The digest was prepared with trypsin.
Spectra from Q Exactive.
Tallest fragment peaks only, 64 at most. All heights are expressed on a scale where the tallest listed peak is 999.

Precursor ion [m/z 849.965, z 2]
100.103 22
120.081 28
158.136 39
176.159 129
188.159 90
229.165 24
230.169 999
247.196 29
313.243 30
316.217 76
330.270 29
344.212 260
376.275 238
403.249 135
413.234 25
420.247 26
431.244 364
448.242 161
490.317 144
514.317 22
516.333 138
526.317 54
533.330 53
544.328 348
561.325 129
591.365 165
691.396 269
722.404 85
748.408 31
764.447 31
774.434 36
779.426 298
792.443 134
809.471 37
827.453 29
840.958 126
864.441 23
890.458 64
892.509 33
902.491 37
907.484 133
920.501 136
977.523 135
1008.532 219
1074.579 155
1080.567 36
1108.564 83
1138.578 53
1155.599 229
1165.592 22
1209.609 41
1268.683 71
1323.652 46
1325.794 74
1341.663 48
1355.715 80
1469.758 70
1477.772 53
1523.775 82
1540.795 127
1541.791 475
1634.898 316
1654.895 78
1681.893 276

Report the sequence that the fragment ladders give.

The precursor ion at m/z 849.965 carries charge 2+, so its neutral mass is 1697.915 Da.

The y ions, taken from the C-terminus, build up from water plus a proton (19.018):
y1 376.275: +357.257 = K(+229.16)
y2 490.317: +114.042 = N
y3 591.365: +101.048 = T
y4 722.404: +131.039 = M
y5 779.426: +57.022 = G
y6 907.484: +128.058 = Q
y7 1008.532: +101.048 = T
y8 1155.599: +147.067 = F
y9 1268.683: +113.084 = L/I
y10 1355.715: +87.032 = S
Whole peptide (MH+) minus the last y ion: 343.21 = N with the terminal +229.16

b series, reading in from the N-terminus, initial value a proton (1.007):
b1 344.212: +343.205 = N with the terminal +229.16
b2 431.244: +87.032 = S
b3 544.328: +113.084 = L/I
b4 691.396: +147.068 = F
b5 792.443: +101.047 = T
b6 920.501: +128.058 = Q
b7 977.523: +57.022 = G
b8 1108.564: +131.041 = M
b9 1209.609: +101.045 = T
b10 1323.652: +114.043 = N
Subtract the last b ion from the whole peptide (MH+, less water): 357.26 = K(+229.16)

The peptide comes out as [+229.1629]-NSLFTQGMTNK[+229.1629], calculated mass 1697.918 Da. The ladders do not distinguish L from I.

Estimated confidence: high, 99%
Ions assigned: 230.17 cleaved tag | 431.24 b2 | 544.33 b3 | 779.43 y5 | 691.40 b4 | 344.21 b1 | 376.28 y1 | 1155.60 y8 | 1008.53 y7 | 591.37 y3 | 490.32 y2 | 516.33 a3 | 920.50 b6 | 977.52 b7 | 403.25 a2 | 792.44 b5 | 907.48 y6 | 840.96 prec-H2O++ | 722.40 y4 | 1108.56 b8 | 1355.72 y10 | 316.22 a1 | 1268.68 y9 | 890.46 y6-NH3 | 526.32 b3-H2O | 1138.58 y8-NH3 | 1323.65 b10 | 1209.61 b9 | 902.49 b6-H2O | 774.43 b5-H2O | 1080.57 a8 | 892.51 a6 | 764.45 a5 | 120.08 imm F | 413.23 b2-H2O